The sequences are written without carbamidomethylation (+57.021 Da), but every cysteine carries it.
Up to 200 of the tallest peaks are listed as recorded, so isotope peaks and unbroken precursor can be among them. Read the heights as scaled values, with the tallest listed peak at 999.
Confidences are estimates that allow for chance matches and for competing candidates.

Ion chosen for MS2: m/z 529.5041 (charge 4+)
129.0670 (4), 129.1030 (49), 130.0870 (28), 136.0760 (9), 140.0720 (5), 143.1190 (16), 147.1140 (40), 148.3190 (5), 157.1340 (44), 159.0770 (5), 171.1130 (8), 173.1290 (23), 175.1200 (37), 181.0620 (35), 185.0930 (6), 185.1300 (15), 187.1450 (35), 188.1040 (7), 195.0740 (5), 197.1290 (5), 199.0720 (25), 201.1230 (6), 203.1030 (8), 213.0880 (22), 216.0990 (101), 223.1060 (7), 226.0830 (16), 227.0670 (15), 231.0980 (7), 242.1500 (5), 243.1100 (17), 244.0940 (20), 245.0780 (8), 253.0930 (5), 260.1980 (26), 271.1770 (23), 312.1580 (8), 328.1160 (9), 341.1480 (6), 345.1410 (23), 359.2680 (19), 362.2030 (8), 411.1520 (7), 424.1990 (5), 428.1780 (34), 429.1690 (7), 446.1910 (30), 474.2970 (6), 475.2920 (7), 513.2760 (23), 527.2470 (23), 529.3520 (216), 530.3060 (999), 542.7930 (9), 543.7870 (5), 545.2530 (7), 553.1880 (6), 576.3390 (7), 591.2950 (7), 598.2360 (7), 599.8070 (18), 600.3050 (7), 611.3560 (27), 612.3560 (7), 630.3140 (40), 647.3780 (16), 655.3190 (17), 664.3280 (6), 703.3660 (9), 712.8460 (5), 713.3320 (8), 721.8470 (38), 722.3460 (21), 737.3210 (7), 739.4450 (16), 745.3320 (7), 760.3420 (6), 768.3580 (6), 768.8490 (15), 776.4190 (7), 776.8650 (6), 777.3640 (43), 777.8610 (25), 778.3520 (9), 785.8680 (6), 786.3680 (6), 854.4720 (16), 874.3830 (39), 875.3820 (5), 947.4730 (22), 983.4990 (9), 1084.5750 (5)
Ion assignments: 147.11 y1, 260.20 y2, 359.27 y3, 474.30 y4, 611.36 y5, 739.45 y6, 854.47 y7, 983.50 y8, 1084.58 y9, 542.79 y9^2, 599.81 y10^2, 664.33 y11^2, 721.85 y12^2, 785.87 y13^2, 216.10 b2, 345.14 b3, 446.19 b4, 545.25 b5, 129.10 y1-H2O, 130.09 y1-NH3, 591.30 y10-NH3^2, 655.32 y11-H2O^2, 712.85 y12-H2O^2, 713.33 y12-NH3^2, 776.87 y13-H2O^2, 777.36 y13-NH3^2, 199.07 b2-NH3, 328.12 b3-NH3, 428.18 b4-H2O, 429.17 b4-NH3, 527.25 b5-H2O, 188.10 a2, 173.13 TV-CO internal, 201.12 TV internal, 203.10 ET-CO internal, 213.09 ET-H2O internal, 227.07 DE-H2O internal, 231.10 ET internal, 244.09 QD internal, 245.08 DE internal, 253.09 HD internal, 600.31 y10^2 iso1, 612.36 y5 iso1, 722.35 y12^2 iso1, 777.86 y13-NH3^2 iso1, 786.37 y13^2 iso1
Proposed peptides:
  SQETVQDENTEDKHDVLK | 99%
PTMs: none
Formula: C86H139N25O37
Calculated monoisotopic mass: 2113.9764 Da
Bond coverage: 16 of 17
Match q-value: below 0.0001
Neutral mass: 2113.987 Da

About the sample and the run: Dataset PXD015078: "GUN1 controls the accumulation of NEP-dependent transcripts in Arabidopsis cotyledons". The analysed material came from Arabidopsis thaliana. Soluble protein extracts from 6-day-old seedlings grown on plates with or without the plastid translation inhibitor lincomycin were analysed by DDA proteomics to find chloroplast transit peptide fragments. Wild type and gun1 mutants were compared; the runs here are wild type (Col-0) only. Peptides were produced with trypsin as the protease. The instrument used was Q Exactive.